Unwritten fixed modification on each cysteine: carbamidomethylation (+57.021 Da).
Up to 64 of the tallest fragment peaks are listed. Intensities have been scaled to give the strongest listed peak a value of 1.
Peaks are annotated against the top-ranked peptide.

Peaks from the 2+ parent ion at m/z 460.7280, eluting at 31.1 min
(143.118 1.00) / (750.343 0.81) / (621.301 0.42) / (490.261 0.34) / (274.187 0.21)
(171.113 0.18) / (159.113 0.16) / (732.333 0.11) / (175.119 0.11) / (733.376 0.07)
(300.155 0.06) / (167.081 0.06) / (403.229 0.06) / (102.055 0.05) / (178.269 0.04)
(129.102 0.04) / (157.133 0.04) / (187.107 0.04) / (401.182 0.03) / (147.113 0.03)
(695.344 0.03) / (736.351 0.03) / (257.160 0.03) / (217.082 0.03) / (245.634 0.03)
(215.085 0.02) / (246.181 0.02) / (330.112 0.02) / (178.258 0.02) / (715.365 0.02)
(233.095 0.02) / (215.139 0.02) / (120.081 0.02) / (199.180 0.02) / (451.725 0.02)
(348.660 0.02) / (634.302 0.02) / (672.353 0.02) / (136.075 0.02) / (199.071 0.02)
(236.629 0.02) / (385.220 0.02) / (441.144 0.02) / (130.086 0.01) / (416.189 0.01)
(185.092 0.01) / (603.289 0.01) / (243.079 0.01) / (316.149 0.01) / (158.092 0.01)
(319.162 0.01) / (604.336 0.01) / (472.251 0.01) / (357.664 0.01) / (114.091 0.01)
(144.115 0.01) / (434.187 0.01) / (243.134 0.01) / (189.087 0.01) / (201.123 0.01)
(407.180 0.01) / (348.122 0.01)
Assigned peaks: 175.119 (y1 +R), 274.187 (y2 +V), 403.229 (y3 +E), 490.261 (y4 +S), 245.634 (y4 2+), 621.301 (y5 +M), 750.343 (y6 +E), 171.113 (b2 +GI), 300.155 (b3 +E), 158.092 (y1-NH3), 257.160 (y2-NH3), 385.220 (y3-H2O), 472.251 (y4-H2O), 236.629 (y4-H2O 2+), 603.289 (y5-H2O), 732.333 (y6-H2O), 143.118 (a2), 451.725 (prec-H2O 2+), 189.087 (internal SE-CO), 199.071 (internal SE-H2O), 215.139 (internal IE-CO), 217.082 (internal SE), 243.134 (internal IE), 316.149 (internal SEV), 330.112 (internal EMS-H2O), 348.122 (internal EMS), 102.055 (immonium E)
Putative peptide: GIEMSEVR, probability 99%
Modifications: none
Elemental formula: C37H65N11O14S
Calculated monoisotopic mass: 919.4433 Da
Intensity explained: 79%
Cleavages seen: 6 of 7
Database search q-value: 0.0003
Protein match: Dihydrolipoyl dehydrogenase (DLD, A0A096NF79)
Protein positions: 110-117
Measured neutral mass: 919.441 Da

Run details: Recorded for this sample: organism: Papio (baboon). Digestion was done with trypsin. Acquisition: HCD on Orbitrap Fusion Lumos.